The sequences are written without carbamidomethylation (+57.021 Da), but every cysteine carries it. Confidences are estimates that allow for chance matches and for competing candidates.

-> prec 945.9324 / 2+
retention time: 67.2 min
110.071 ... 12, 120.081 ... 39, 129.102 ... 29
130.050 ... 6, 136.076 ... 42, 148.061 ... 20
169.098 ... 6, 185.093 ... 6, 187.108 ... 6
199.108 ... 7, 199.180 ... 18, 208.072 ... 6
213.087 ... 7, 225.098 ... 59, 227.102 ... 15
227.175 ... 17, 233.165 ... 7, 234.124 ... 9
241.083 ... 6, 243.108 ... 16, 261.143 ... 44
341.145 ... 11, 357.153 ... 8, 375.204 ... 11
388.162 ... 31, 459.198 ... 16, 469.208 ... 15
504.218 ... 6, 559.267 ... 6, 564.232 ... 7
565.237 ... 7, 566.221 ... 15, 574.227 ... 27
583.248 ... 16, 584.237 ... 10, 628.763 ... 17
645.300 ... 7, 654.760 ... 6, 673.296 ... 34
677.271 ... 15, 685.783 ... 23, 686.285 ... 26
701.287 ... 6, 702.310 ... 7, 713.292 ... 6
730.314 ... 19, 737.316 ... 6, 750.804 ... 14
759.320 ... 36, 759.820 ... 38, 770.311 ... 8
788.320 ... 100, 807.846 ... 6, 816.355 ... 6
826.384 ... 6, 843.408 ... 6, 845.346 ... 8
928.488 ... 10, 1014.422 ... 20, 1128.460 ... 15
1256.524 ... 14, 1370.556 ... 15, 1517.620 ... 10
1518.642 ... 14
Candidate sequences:
1. SHYADVDPENQNFLLE: 0.99
Molecular formula: C83H119N21O30 | Calculated mass: 1889.8432 Da | Precursor error: +3.7 ppm | Bonds covered: 13 of 15 | From protein: Sodium-coupled neutral amino acid symporter 2 (SLC38A2, Q96QD8) | Taxon: Homo sapiens | Neutral mass: 1889.850 Da | Residues whose order the peaks leave open: S1-H2, P8-E9
Matched peaks: 110.071 -> imm(H); 120.081 -> imm(F); 130.050 -> y1-H2O; 136.076 -> imm(Y); 148.061 -> y1; 185.093 -> internal DP-CO; 199.108 -> internal PE-CO; 199.180 -> internal LL-CO; 213.087 -> internal DP; 225.098 -> b2; 227.102 -> internal PE; 227.175 -> internal LL; 243.108 -> internal NQ; 261.143 -> y2; 341.145 -> internal PEN; 357.153 -> internal NQN; 375.204 -> internal NFL; 388.162 -> b3; 459.198 -> b4; 469.208 -> internal PENQ; 504.218 -> internal NQNF; 574.227 -> b5; 583.248 -> internal PENQN; 628.763 -> b11^2; 645.300 -> a6; 673.296 -> b6; 677.271 -> b12-NH3^2; 685.783 -> b12^2; 686.285 -> b12^2+i; 730.314 -> internal PENQNF; 750.804 -> b13-NH3^2; 759.320 -> b13^2; 759.820 -> b13^2+i; 770.311 -> b7-H2O; 788.320 -> b7; 1014.422 -> b9; 1128.460 -> b10; 1256.524 -> b11; 1370.556 -> b12; 1517.620 -> b13

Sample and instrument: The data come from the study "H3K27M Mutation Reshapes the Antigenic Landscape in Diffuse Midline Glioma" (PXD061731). The sample is from Homo sapiens. The peptides went into the measurement without being digested by a protease. Note that the data were acquired on Orbitrap Exploris 480 with HCD fragmentation.